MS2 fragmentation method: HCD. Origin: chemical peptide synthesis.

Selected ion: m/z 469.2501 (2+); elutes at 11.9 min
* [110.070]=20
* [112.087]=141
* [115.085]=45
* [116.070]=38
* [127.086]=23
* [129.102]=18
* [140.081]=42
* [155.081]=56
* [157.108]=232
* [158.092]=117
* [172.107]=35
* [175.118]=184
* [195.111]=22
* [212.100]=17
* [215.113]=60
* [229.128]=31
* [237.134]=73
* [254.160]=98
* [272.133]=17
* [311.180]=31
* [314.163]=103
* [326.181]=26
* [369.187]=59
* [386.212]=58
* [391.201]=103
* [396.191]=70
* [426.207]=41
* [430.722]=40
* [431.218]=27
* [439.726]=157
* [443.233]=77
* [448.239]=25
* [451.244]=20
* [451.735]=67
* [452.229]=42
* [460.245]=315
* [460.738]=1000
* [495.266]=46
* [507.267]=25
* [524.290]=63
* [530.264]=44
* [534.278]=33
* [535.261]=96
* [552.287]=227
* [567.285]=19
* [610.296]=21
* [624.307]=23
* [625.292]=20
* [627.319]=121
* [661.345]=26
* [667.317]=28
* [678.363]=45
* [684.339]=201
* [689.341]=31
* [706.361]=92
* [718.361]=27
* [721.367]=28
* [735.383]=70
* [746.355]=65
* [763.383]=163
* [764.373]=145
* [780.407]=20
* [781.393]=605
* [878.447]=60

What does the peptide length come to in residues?
Number of residues: 10.

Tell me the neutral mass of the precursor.
936.486 Da [(m/z − 1.00728) × 2].

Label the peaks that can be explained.
112.09 -> Imm-R-NH3 | 127.09 -> int PG-CO | 155.08 -> int PG | 157.11 -> y1-H2O | 158.09 -> y1-NH3 | 175.12 -> y1 | 212.10 -> int GPG | 215.11 -> y2-NH3 | 237.13 -> b2-NH3 | 254.16 -> b2 | 272.13 -> y3-NH3 | 311.18 -> b3 | 314.16 -> y7^2 | 369.19 -> y4-NH3 | 386.21 -> y4 | 391.20 -> y9^2 | 426.21 -> y5-NH3 | 443.23 -> y5 | 460.25 -> precursor-H2O^2 | 460.74 -> precursor-NH3^2 | 495.27 -> b5 | 524.29 -> a6 | 530.26 -> y6 | 534.28 -> b6-H2O | 535.26 -> b6-NH3 | 552.29 -> b6 | 610.30 -> y7-NH3 | 627.32 -> y7 | 667.32 -> y8-NH3 | 678.36 -> a8 | 684.34 -> y8 | 689.34 -> b8-NH3 | 706.36 -> b8 | 735.38 -> a9 | 746.36 -> b9-NH3 | 763.38 -> b9 | 764.37 -> y9-NH3 | 781.39 -> y9

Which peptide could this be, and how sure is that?
RPGPSGPGGR
Probability correct: 99%

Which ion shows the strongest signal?
The peak at m/z 460.738 belongs to precursor-NH3^2, i.e. the whole peptide after loss of ammonia.

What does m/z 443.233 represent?
m/z 443.233: y5, the last 5 residues (GPGGR), charge 1+.